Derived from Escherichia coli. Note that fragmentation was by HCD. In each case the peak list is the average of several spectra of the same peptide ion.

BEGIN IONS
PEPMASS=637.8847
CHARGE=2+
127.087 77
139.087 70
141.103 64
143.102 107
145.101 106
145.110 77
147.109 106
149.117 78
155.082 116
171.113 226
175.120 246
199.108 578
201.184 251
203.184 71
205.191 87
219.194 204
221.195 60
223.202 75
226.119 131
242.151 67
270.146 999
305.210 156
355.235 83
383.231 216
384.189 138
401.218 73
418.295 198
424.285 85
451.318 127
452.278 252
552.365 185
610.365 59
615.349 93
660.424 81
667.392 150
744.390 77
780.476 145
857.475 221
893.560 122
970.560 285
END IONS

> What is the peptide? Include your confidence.
(itraq8)-ILEITPER (0.99)

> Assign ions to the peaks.
* 175.120 = y1+
* 857.475 = y7+
* 418.295 = b1+
* 305.210 = whole tag
* 384.189 = y3-NH3+
* 615.349 = y5+
* 660.424 = b3+
* 744.390 = y6+
* 401.218 = y3+

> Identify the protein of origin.
Probable ATP-binding protein YbiT (ybiT, P0A9U3), residues 505 to 512.

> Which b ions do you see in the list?
b1 and b3.

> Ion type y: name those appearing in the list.
y1, y3, y5, y6 and y7.

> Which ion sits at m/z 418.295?
The peak at m/z 418.295 is the ion b1+, which here means the first residue (I), charge 1+.